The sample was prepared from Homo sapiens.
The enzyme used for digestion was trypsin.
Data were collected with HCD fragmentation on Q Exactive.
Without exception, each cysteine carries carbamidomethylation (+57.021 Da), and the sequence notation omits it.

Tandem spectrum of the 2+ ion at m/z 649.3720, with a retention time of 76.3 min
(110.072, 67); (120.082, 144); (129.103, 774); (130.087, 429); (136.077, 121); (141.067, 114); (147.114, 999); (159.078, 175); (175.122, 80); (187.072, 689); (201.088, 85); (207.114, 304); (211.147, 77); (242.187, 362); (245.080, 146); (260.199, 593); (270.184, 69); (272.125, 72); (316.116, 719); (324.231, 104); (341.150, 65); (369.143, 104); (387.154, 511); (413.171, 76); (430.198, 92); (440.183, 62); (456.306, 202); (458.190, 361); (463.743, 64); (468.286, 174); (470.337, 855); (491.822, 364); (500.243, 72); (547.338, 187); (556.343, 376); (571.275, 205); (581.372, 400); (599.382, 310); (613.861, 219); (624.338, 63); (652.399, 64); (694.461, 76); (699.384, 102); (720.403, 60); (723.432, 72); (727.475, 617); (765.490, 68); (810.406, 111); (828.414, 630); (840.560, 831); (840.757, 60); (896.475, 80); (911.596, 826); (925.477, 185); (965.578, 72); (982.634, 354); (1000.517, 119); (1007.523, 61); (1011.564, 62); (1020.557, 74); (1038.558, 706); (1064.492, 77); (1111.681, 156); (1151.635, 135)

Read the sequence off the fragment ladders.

For precursor m/z 649.3720 and charge 2+: neutral mass 1296.729 Da.

From a start of water plus a proton (19.018), the y ions read from the C-terminal end:
y1 147.114: +128.096 = K
y2 260.199: +113.085 = L/I
y4 470.337: +210.138 = a gap that fits L/I + P (order open)
y5 599.382: +129.045 = E
y6 727.475: +128.093 = K
y7 840.560: +113.085 = L/I
y8 911.596: +71.036 = A
y9 982.634: +71.038 = A
y10 1111.681: +129.047 = E
End of the y ladder to MH+: 186.06 = a gap that fits A + D, or E + G (order open)

The b ladder begins at 1.007 (a proton) and is read from the N-terminus:
b? 187.072: +186.065 = a gap that fits W, or A + D, or E + G (order open)
b? 316.116: +129.044 = E
b? 387.154: +71.038 = A
b? 458.190: +71.036 = A
b? 571.275: +113.085 = L/I
b? 828.414: +257.139 = a gap that fits E + K, or R + T (order open)
b? 925.477: +97.063 = P
b? 1038.558: +113.081 = L/I
b? 1151.635: +113.077 = L/I
Beyond the last b ion, up to the whole peptide (MH+, less water): 128.09 = K

Combined: [186.065 Da]EAALKEPLLK. These steps give only the mass of each gap. L stands for leucine or isoleucine, which have the same mass.

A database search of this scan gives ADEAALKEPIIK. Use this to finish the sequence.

AD weighs 186.064, for the gap of 186.065.
Calculated mass 1296.729 Da; observed 1296.729 Da.

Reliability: 99%
What each peak is: [(129.103, "y1-H2O"), (130.087, "y1-NH3"), (147.114, "y1"), (159.078, "a2"), (187.072, "b2"), (201.088, "internal EA"), (211.147, "internal PI"), (242.187, "y2-H2O"), (245.080, "internal DE"), (260.199, "y2"), (272.125, "internal EAA"), (316.116, "b3"), (324.231, "internal PII"), (369.143, "b4-H2O"), (387.154, "b4"), (430.198, "a5"), (440.183, "b5-H2O"), (456.306, "y8²⁺"), (458.190, "b5"), (468.286, "internal LKEP"), (470.337, "y4"), (491.822, "y9²⁺"), (547.338, "y10-H2O²⁺"), (556.343, "y10²⁺"), (571.275, "b6"), (581.372, "y5-H2O"), (599.382, "y5"), (613.861, "y11²⁺"), (727.475, "y6"), (810.406, "b8-H2O"), (828.414, "b8"), (840.560, "y7"), (911.596, "y8"), (925.477, "b9"), (982.634, "y9"), (1038.558, "b10"), (1111.681, "y10"), (1151.635, "b11")]